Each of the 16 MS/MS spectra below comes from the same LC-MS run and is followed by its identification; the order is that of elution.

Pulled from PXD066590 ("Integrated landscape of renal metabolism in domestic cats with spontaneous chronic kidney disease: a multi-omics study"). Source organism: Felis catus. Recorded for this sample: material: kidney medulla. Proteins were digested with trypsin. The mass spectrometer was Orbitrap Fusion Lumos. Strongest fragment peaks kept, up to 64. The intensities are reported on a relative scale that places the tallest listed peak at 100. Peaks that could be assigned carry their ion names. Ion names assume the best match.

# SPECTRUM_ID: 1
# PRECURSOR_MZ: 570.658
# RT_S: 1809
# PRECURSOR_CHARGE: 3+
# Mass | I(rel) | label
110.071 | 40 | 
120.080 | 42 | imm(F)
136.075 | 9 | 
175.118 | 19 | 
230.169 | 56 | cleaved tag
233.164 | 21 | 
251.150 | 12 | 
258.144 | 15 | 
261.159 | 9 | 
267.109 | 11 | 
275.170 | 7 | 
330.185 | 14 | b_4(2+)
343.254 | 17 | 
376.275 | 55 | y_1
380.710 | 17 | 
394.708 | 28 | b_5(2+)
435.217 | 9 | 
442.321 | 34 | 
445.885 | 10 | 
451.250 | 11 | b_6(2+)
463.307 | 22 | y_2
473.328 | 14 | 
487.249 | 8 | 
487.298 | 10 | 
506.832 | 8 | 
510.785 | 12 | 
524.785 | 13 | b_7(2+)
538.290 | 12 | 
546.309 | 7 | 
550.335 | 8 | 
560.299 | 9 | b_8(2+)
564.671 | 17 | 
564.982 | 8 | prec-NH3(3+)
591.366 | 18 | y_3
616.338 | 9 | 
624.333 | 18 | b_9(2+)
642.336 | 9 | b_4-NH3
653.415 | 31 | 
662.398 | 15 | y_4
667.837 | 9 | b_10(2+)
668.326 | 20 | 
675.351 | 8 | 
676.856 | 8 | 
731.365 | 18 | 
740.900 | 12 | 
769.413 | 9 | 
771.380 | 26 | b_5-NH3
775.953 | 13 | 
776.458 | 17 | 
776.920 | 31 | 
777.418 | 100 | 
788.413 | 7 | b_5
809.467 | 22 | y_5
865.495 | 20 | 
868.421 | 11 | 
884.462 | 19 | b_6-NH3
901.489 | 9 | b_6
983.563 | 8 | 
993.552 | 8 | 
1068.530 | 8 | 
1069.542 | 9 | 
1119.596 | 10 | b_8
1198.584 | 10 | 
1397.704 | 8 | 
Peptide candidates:
1) [TMT6plex]-ASRDEIFAQSK[TMT6plex], 99%
Mods: a TMT 6/10/11-plex tag on the N-terminus and a TMT 6/10/11-plex tag on K11
Calculated mass: 1708.9514 Da
Matched intensity: 38%

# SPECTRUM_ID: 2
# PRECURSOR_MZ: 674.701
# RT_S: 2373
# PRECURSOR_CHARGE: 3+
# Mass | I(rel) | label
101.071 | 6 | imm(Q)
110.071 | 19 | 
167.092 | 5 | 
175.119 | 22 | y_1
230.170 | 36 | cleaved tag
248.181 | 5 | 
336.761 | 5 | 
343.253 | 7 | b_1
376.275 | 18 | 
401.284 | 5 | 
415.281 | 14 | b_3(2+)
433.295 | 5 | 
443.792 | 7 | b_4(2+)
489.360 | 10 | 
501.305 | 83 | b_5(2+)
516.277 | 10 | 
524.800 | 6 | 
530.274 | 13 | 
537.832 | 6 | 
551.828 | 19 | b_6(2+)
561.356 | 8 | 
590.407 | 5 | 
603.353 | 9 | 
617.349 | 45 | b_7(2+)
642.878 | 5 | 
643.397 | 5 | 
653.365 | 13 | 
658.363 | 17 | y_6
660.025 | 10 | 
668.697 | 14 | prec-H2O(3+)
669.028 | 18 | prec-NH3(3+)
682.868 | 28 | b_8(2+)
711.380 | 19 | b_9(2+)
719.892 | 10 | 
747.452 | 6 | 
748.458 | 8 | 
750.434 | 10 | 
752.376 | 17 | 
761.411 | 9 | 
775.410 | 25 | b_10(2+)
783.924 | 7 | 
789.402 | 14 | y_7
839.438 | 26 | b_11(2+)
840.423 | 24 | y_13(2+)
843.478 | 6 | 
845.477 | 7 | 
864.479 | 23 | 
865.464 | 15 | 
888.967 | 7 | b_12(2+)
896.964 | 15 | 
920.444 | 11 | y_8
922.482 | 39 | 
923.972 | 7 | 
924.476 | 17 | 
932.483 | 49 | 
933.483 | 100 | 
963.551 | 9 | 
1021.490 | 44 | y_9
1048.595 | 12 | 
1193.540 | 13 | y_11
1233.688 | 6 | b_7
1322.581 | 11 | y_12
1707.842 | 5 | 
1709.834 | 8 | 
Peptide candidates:
1) [TMT6plex]-LK[TMT6plex]EGDTMMGQQVAR, 99%
Mods: a TMT 6/10/11-plex tag on the N-terminus and a TMT 6/10/11-plex tag on K2
Calculated mass: 2021.0804 Da
Matched intensity: 49%

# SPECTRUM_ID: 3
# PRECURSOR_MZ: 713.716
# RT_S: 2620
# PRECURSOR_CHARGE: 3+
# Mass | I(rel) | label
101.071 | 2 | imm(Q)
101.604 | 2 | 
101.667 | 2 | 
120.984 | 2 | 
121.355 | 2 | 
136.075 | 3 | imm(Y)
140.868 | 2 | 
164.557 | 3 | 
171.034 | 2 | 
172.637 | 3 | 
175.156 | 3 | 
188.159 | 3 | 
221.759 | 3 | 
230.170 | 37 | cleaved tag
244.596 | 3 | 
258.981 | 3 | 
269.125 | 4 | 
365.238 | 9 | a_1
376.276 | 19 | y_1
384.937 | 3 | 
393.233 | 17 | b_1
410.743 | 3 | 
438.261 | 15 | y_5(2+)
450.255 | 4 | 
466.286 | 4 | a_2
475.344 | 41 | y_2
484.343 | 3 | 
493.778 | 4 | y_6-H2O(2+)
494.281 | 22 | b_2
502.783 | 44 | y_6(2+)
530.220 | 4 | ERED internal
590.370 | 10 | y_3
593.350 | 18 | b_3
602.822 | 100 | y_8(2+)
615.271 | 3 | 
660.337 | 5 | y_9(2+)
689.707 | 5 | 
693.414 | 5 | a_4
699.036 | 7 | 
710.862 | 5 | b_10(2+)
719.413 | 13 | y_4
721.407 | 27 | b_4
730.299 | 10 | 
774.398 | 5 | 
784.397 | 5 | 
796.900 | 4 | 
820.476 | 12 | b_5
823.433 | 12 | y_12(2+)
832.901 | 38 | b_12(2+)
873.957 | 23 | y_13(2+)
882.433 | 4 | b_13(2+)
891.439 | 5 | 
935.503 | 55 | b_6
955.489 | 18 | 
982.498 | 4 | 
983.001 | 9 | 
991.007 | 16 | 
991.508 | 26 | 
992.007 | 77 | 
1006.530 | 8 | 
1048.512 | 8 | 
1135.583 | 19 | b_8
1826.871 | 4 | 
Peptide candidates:
1) [TMT6plex]-YTVQVDAEEREDVK[TMT6plex], 99%
Mods: a TMT 6/10/11-plex tag on the N-terminus and a TMT 6/10/11-plex tag on K14
Calculated mass: 2138.1261 Da
Matched intensity: 68%

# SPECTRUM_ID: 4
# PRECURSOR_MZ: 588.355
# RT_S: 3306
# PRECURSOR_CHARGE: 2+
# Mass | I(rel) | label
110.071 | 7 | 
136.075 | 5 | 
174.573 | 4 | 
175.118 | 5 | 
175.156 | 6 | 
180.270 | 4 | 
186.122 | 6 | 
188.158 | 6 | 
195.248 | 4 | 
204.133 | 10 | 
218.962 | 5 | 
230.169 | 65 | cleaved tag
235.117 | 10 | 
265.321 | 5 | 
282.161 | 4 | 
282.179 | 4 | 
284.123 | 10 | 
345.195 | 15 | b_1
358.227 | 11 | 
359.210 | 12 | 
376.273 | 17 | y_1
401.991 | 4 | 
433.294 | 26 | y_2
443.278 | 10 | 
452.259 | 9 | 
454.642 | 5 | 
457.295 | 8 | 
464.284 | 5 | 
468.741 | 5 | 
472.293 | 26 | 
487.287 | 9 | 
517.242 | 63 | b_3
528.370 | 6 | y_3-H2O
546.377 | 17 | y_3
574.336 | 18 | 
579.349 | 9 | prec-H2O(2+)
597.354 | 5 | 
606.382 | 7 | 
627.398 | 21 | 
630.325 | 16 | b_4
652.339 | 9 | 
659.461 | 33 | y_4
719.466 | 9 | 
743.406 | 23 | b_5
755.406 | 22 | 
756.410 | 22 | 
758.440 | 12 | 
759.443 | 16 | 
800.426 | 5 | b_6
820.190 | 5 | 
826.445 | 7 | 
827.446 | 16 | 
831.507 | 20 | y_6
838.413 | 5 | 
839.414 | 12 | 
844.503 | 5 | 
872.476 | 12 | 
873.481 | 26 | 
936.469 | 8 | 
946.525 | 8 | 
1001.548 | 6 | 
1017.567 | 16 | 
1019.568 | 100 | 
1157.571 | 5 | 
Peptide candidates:
1) [TMT6plex]-DGDILGK[TMT6plex], 99%
Mods: a TMT 6/10/11-plex tag on the N-terminus and a TMT 6/10/11-plex tag on K7
Calculated mass: 1174.6963 Da
Matched intensity: 36%

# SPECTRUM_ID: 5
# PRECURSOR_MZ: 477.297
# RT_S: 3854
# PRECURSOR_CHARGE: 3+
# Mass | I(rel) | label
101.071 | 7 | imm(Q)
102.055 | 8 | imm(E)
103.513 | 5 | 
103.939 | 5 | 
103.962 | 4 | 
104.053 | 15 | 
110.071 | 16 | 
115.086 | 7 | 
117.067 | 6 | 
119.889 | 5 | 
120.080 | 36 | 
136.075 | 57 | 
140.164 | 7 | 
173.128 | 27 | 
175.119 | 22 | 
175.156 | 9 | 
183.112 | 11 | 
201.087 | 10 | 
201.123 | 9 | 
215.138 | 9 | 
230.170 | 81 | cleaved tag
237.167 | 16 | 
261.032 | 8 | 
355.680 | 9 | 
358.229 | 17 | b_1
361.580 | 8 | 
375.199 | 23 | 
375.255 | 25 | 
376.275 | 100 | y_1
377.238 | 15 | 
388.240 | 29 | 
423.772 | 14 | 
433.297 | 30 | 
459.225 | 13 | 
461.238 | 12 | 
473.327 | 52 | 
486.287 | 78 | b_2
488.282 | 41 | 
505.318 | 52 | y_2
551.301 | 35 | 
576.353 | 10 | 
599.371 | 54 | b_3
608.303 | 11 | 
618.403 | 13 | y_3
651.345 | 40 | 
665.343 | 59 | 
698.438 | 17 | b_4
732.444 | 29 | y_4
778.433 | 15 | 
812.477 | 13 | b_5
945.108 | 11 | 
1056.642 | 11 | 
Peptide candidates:
1) [TMT6plex]-QQLVNLEK[TMT6plex], 99%
Mods: a TMT 6/10/11-plex tag on the N-terminus and a TMT 6/10/11-plex tag on K8
Calculated mass: 1428.8706 Da
Matched intensity: 39%

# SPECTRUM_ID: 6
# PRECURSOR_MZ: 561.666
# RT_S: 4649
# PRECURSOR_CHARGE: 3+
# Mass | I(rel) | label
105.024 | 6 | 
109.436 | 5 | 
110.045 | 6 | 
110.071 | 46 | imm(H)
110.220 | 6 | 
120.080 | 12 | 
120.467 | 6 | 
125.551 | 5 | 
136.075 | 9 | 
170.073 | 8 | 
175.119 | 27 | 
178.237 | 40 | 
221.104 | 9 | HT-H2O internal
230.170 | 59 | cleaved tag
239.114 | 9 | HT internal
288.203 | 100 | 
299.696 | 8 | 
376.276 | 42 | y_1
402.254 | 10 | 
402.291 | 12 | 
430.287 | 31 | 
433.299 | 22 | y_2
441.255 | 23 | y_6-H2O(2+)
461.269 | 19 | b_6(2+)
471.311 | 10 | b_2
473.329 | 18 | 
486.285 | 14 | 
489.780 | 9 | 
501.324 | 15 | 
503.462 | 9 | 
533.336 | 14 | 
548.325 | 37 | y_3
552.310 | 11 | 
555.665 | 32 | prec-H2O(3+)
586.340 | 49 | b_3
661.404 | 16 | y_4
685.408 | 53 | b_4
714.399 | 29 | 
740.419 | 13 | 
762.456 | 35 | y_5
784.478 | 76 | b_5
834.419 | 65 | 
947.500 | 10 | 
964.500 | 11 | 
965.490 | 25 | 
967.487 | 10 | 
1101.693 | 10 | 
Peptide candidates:
1) [TMT6plex]-QLDVVHTLDGK[TMT6plex], 99%
Mods: a TMT 6/10/11-plex tag on the N-terminus and a TMT 6/10/11-plex tag on K11
Calculated mass: 1681.9769 Da
Matched intensity: 49%

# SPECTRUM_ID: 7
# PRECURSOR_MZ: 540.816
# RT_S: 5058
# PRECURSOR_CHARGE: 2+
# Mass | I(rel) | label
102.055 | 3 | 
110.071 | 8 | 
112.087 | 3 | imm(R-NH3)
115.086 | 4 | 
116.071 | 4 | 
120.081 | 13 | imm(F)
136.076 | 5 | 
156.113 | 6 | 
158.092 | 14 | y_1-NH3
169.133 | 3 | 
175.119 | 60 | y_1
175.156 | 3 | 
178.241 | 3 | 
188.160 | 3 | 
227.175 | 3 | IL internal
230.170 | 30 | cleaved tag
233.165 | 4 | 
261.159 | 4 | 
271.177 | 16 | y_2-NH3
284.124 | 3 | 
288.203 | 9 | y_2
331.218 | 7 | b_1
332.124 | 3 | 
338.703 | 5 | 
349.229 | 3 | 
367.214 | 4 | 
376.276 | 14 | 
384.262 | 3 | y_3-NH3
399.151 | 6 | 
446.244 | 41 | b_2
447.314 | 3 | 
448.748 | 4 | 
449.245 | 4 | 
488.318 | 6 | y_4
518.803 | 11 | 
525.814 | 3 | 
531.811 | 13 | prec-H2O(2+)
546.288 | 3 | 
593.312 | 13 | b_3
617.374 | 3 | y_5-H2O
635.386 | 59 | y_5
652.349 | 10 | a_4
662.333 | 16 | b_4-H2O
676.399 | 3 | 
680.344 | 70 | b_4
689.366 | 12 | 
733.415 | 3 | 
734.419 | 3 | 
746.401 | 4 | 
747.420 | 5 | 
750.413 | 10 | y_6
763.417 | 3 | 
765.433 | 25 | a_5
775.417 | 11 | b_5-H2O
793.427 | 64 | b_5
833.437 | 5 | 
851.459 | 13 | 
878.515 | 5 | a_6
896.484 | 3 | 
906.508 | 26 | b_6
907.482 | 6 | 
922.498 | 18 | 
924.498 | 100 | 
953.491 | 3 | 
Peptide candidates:
1) [TMT6plex]-TDFSILR, 99%
Mods: a TMT 6/10/11-plex tag on the N-terminus
Calculated mass: 1079.6178 Da
Matched intensity: 64%

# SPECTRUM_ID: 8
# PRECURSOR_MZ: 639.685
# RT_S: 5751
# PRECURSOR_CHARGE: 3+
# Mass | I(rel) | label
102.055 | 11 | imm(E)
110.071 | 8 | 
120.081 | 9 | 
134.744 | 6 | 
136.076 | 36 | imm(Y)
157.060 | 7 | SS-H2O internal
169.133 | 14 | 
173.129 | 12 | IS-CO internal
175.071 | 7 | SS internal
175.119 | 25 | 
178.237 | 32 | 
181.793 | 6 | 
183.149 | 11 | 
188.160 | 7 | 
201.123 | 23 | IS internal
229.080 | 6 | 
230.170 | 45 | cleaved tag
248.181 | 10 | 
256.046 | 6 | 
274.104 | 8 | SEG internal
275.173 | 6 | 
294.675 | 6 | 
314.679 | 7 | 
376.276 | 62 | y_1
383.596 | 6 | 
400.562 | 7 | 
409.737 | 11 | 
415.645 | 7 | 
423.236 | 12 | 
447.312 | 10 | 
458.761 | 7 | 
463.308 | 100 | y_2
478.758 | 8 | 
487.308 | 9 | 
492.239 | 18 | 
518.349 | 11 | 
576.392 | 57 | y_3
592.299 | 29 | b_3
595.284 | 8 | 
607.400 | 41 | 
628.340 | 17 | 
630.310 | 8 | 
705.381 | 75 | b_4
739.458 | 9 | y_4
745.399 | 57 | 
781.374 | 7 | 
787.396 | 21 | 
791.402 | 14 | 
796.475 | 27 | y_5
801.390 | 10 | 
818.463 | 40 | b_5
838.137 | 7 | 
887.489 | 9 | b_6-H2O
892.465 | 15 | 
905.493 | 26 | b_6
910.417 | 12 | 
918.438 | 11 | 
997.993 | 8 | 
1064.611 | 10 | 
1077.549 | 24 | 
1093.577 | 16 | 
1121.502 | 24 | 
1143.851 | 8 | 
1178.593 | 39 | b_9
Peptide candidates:
1) [TMT6plex]-C[Carbamidomethyl]TTLISSEGYISK[TMT6plex], 99%
Mods: a TMT 6/10/11-plex tag on the N-terminus, carbamidomethylation on C1 and a TMT 6/10/11-plex tag on K13
Calculated mass: 1916.0331 Da
Matched intensity: 52%

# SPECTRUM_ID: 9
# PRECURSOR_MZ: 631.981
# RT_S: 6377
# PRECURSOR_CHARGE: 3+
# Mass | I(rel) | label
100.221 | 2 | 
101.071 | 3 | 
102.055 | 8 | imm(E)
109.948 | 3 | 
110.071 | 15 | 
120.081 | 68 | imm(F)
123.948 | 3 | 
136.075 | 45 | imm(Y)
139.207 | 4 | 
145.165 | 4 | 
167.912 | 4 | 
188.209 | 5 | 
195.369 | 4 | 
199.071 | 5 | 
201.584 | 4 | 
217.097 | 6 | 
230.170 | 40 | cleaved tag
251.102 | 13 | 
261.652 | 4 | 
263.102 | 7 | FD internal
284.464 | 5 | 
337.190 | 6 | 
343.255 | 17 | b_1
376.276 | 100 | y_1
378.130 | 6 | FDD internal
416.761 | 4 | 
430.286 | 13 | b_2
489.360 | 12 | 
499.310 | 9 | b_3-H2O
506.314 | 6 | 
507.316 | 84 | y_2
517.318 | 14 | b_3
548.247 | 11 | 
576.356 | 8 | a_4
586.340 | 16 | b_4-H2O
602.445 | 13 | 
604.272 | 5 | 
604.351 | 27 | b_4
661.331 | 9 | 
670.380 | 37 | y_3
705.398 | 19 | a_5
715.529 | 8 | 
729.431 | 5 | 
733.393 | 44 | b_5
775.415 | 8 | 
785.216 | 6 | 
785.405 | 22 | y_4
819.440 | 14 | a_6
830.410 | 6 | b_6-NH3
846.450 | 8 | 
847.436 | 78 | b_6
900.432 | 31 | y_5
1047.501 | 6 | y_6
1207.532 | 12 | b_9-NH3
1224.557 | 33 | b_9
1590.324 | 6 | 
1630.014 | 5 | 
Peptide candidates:
1) [TMT6plex]-LSSSENFDDYMK[TMT6plex], 99%
Mods: a TMT 6/10/11-plex tag on the N-terminus and a TMT 6/10/11-plex tag on K12
Calculated mass: 1892.9232 Da
Matched intensity: 79%

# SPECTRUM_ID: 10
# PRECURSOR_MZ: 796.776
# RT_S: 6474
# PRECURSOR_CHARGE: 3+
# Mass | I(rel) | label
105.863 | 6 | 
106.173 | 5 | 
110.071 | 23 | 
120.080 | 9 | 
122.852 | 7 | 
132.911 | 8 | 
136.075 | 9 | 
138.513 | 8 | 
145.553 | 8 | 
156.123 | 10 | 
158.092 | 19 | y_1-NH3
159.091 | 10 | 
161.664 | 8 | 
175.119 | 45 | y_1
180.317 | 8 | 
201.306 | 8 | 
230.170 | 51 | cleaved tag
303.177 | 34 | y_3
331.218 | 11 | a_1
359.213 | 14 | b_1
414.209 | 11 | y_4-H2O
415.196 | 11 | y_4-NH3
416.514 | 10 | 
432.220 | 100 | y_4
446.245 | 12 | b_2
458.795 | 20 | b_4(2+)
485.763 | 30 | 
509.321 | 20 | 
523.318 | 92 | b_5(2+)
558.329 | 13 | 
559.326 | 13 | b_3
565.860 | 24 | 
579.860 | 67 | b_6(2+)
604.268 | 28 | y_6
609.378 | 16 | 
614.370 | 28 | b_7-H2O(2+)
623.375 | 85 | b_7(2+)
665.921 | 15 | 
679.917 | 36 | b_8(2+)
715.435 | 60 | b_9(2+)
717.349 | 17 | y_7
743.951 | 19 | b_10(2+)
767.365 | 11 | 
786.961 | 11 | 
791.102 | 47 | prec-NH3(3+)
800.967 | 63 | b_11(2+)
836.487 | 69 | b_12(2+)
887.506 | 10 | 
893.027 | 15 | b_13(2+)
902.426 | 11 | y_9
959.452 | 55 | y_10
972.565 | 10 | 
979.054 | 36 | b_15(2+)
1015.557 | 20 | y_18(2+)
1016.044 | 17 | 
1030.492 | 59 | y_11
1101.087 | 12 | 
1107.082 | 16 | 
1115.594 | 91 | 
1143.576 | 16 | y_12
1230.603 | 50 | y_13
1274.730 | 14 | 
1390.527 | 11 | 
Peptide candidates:
1) [TMT6plex]-ESLK[TMT6plex]ELSLAGNALGDEGAR, 99%
Mods: a TMT 6/10/11-plex tag on the N-terminus and a TMT 6/10/11-plex tag on K4
Calculated mass: 2387.3062 Da
Matched intensity: 72%

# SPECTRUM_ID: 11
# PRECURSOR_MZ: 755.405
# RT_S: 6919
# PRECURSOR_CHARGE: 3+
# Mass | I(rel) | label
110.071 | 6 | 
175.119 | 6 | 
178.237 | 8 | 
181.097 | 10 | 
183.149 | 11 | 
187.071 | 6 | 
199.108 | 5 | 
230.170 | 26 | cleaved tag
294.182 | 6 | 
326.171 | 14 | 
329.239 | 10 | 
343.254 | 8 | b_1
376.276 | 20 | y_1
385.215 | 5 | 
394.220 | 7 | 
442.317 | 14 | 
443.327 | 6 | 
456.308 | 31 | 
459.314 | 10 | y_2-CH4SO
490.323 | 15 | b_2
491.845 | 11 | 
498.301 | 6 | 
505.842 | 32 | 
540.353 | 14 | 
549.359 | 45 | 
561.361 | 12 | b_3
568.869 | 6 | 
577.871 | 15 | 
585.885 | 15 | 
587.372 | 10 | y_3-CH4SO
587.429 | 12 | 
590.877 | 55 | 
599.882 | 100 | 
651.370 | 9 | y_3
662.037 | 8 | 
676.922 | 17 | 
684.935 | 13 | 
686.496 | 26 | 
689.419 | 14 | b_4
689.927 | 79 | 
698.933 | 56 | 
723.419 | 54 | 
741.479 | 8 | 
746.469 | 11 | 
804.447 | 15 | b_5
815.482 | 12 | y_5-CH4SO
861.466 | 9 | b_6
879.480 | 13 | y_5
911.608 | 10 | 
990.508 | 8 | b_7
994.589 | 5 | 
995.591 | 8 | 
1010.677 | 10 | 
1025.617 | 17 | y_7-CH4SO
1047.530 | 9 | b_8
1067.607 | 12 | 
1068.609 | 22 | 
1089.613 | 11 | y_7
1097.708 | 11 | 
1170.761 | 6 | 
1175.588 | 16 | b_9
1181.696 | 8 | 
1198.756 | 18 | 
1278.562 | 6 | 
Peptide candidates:
1) [TMT6plex]-IFAQDGEGQPIDIQM[Oxidation]K[TMT6plex], 90%
Mods: a TMT 6/10/11-plex tag on the N-terminus, oxidation on M15 and a TMT 6/10/11-plex tag on K16
Calculated mass: 2263.1924 Da
Matched intensity: 22%

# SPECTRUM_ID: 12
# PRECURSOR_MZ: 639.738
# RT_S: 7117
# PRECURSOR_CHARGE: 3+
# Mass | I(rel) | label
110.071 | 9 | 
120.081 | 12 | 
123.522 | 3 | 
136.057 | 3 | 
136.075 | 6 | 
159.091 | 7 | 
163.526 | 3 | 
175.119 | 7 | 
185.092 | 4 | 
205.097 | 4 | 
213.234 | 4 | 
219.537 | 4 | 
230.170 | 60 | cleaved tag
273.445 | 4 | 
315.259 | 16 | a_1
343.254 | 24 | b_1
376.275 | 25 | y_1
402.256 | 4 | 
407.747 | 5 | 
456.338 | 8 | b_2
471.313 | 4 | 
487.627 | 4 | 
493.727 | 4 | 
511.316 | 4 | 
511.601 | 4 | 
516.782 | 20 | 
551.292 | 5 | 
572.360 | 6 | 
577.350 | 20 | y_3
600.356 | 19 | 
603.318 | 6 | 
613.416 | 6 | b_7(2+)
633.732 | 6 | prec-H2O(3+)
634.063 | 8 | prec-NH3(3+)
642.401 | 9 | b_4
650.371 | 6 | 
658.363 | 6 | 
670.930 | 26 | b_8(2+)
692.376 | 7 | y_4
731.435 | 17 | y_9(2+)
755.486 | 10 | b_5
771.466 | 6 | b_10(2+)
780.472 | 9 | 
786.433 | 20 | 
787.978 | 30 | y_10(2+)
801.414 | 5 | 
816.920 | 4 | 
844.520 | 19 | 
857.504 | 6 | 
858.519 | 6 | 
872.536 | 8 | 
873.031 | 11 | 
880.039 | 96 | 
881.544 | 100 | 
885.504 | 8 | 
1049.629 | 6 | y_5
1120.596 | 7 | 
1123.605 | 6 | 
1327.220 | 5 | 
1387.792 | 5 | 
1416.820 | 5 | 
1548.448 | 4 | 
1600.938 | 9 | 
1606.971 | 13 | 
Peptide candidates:
1) [TMT6plex]-LLGELLK[TMT6plex]DNSK[TMT6plex], 99%
Mods: a TMT 6/10/11-plex tag on the N-terminus, a TMT 6/10/11-plex tag on K7 and a TMT 6/10/11-plex tag on K11
Calculated mass: 1916.1915 Da
Matched intensity: 35%

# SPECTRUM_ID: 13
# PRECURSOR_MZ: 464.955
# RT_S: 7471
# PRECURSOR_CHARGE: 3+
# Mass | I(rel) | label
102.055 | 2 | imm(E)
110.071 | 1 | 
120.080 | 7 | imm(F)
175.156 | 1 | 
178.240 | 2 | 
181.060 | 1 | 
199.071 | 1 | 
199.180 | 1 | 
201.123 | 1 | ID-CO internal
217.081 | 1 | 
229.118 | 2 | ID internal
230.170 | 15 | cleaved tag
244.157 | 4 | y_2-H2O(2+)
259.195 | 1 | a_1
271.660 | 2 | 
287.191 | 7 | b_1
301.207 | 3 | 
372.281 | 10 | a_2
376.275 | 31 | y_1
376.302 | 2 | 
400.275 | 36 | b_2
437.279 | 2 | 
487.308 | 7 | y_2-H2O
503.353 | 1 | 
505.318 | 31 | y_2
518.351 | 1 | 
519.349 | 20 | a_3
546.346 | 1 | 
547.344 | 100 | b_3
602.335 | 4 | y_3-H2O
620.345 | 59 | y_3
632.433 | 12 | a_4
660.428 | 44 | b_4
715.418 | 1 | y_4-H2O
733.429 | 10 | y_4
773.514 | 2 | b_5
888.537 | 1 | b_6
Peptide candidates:
1) [TMT6plex]-GLFIIDEK[TMT6plex], 99%
Mods: a TMT 6/10/11-plex tag on the N-terminus and a TMT 6/10/11-plex tag on K8
Calculated mass: 1391.8430 Da
Matched intensity: 95%

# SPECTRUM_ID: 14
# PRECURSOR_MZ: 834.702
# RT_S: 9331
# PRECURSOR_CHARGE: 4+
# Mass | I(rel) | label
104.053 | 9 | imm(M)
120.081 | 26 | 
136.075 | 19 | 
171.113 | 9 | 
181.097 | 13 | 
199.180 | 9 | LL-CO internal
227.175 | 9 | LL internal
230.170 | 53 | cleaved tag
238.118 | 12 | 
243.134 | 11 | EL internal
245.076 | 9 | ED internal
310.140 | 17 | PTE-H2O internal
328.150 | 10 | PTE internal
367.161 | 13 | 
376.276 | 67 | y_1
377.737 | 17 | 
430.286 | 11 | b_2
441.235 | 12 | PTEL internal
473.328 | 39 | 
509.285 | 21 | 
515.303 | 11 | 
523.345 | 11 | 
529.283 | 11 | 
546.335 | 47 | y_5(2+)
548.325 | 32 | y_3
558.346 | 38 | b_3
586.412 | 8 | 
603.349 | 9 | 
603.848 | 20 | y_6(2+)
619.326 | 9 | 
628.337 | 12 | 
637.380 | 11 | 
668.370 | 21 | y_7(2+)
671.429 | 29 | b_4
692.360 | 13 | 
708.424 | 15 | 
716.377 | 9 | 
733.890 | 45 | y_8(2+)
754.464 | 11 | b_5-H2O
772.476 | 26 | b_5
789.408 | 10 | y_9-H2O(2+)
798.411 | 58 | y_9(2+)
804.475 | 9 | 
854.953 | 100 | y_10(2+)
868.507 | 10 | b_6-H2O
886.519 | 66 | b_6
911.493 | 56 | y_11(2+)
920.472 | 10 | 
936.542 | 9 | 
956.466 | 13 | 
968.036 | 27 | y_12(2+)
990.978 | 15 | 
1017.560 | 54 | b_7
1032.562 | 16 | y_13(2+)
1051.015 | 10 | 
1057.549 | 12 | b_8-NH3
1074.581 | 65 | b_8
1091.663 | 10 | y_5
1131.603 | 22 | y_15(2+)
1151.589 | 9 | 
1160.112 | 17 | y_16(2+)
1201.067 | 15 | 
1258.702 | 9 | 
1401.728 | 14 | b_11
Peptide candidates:
1) [TMT6plex]-ISQLTNMGPTELLIEMEDWK[TMT6plex]GDK[TMT6plex], 99%
Mods: a TMT 6/10/11-plex tag on the N-terminus, a TMT 6/10/11-plex tag on K20 and a TMT 6/10/11-plex tag on K23
Calculated mass: 3334.7761 Da
Matched intensity: 73%

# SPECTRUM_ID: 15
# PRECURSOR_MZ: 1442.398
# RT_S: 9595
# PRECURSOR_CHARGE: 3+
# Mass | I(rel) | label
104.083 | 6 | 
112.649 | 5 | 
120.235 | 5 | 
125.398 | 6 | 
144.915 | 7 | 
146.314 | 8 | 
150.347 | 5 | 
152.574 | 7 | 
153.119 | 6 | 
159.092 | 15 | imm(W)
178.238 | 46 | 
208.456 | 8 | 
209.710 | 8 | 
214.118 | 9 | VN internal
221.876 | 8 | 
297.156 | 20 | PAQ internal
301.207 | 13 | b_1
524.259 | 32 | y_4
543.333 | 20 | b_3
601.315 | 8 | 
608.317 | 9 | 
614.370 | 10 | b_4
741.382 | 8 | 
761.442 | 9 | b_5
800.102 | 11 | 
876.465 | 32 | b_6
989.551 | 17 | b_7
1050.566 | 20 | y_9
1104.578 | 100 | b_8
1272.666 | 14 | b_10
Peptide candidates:
1) [TMT6plex]-ALEAFDLDPAQWGVNVQPYSGSPANLAAYTALLQPHDR, 90%
Mods: a TMT 6/10/11-plex tag on the N-terminus
Calculated mass: 4324.1756 Da
Matched intensity: 66%

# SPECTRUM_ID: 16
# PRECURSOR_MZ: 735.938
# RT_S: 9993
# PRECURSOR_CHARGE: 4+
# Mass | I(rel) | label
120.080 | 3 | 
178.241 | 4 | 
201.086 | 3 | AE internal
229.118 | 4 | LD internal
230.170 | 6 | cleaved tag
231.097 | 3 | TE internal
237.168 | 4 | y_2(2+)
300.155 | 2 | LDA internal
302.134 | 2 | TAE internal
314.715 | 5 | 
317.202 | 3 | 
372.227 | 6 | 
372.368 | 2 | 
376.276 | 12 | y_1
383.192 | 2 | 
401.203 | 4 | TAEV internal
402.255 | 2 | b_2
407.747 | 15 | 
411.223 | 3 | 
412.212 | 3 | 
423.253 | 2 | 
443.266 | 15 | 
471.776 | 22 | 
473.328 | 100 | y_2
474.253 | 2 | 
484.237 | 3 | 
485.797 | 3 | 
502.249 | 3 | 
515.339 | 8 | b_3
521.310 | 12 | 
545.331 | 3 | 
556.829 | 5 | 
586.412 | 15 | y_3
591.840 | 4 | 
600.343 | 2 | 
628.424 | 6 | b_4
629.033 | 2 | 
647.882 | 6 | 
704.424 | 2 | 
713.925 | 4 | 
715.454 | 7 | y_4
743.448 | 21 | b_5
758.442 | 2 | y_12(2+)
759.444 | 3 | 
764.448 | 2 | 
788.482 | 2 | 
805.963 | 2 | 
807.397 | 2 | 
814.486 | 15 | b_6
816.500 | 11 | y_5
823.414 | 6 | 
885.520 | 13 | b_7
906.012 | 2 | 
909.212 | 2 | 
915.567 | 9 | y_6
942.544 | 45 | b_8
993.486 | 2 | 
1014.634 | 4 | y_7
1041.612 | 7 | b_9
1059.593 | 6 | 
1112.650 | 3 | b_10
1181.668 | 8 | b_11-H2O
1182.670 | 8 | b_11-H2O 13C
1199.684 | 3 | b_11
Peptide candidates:
1) [TMT6plex]-TALLDAAGVASLLTTAEVVVTEIPK[TMT6plex], 99%
Mods: a TMT 6/10/11-plex tag on the N-terminus and a TMT 6/10/11-plex tag on K25
Calculated mass: 2939.7200 Da
Matched intensity: 66%